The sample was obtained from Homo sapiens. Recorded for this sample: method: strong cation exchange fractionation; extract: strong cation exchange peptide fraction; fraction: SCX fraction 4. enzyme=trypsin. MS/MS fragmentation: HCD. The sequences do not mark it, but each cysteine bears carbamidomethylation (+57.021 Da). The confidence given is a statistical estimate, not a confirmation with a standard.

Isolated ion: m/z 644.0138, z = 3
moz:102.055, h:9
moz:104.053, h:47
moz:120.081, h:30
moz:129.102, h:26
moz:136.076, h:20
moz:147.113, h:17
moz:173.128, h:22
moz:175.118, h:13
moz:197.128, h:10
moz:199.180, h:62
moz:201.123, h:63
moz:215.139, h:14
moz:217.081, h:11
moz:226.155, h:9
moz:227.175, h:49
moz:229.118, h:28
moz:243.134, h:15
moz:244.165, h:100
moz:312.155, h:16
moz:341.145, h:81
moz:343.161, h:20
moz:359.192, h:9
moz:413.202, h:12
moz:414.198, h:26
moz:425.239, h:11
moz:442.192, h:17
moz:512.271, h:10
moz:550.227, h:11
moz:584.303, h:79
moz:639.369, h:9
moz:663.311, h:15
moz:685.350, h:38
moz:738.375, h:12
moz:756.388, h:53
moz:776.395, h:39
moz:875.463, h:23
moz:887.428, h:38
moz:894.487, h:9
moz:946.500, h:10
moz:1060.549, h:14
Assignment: ILESITVSSLMATPQDPK (strong)
Calculated monoisotopic mass: 1929.0129 Da | Mass error: +3.5 ppm | Cleavages seen: 8 of 17 | Protein's organism: Homo sapiens | Observed mass: 1929.020 Da | Stretches of unproven order: E3-L10, P14-Q15
Fragment ions:
* 102.055 = imm E
* 104.053 = imm M
* 129.102 = y1-H2O
* 147.113 = y1
* 173.128 = internal SI-CO
* 197.128 = internal IT-H2O
* 199.180 = a2
* 201.123 = internal SI
* 215.139 = internal IT
* 217.081 = internal ES
* 226.155 = y2-H2O
* 227.175 = b2
* 243.134 = internal LE
* 244.165 = y2
* 341.145 = internal PQD
* 359.192 = y3
* 425.239 = b4-H2O
* 442.192 = internal TPQD
* 584.303 = y5
* 639.369 = b6-H2O
* 685.350 = y6
* 738.375 = y7-H2O
* 756.388 = y7
* 887.428 = y8